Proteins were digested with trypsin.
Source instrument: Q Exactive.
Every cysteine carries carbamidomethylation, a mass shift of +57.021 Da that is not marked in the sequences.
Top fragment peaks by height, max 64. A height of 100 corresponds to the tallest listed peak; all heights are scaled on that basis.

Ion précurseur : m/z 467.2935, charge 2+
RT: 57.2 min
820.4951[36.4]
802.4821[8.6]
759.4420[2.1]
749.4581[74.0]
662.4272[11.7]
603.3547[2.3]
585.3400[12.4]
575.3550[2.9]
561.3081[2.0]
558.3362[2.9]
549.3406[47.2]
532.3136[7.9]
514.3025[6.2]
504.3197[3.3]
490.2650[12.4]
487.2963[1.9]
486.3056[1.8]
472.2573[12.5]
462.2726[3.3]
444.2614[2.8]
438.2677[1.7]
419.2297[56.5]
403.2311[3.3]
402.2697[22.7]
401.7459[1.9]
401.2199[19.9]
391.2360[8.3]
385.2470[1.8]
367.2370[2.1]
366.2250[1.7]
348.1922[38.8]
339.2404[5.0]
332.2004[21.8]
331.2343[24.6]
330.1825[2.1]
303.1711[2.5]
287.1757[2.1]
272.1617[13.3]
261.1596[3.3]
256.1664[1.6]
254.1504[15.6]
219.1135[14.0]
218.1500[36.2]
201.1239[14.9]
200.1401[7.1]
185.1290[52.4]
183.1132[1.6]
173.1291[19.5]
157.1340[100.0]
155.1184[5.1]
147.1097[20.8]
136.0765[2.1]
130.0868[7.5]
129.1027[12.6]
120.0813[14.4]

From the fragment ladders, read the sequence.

The precursor m/z of 467.2935 at charge 2+ translates to a neutral mass of 932.572 Da.

y series read C-terminus first; origin at water plus a proton (19.018):
y2 218.1500: +199.1322 = a gap that may be A + K (this step gives no order)
y3 331.2343: +113.0843 = L/I
y4 402.2697: +71.0354 = A
y5 549.3406: +147.0709 = F
y6 662.4272: +113.0866 = L/I
y7 749.4581: +87.0309 = S
y8 820.4951: +71.0370 = A
Final y -> MH+: 113.08 = L/I

Series: b; read from: N-terminus; start: a proton (1.007):
b2 185.1290: +184.1217 = a gap that may be A + L/I (this step gives no order)
b3 272.1617: +87.0327 = S
b4 385.2470: +113.0853 = L/I
b5 532.3136: +147.0666 = F
b6 603.3547: +71.0411 = A
What remains between the final b ion and the whole peptide (MH+, less water)? 312.21 = a mass that would fit R + R

What the steps support is LASLFAL{199.1322}; they leave the rest open. Read L as L or I.

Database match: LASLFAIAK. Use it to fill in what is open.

The gap of 199.1322 is AK, calculated 199.132.
The whole peptide comes to 932.570 Da, against 932.572 measured.

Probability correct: 99%
Annotated peaks:
y2 +AK 218.1500
y3 +I 331.2343
y4 +A 402.2697
y5 +F 549.3406
y6 +L 662.4272
y7 +S 749.4581
y8 +A 820.4951
b2 +LA 185.1290
b3 +S 272.1617
b4 +L 385.2470
b5 +F 532.3136
b6 +A 603.3547
y1-H2O 129.1027
y1-NH3 130.0868
y2-H2O 200.1401
y2-NH3 201.1239
y7-H2O²⁺ 366.2250
y8-H2O 802.4821
y8-H2O²⁺ 401.7459
b3-H2O 254.1504
b4-H2O 367.2370
b5-H2O 514.3025
b6-H2O 585.3400
a2 157.1340
a5 504.3197
a6 575.3550
internal FA 219.1135
internal AIA 256.1664
internal LF 261.1596
internal SLF-H2O 330.1825
internal LFA 332.2004
internal SLF 348.1922
internal ASLF 419.2297
imm F 120.0813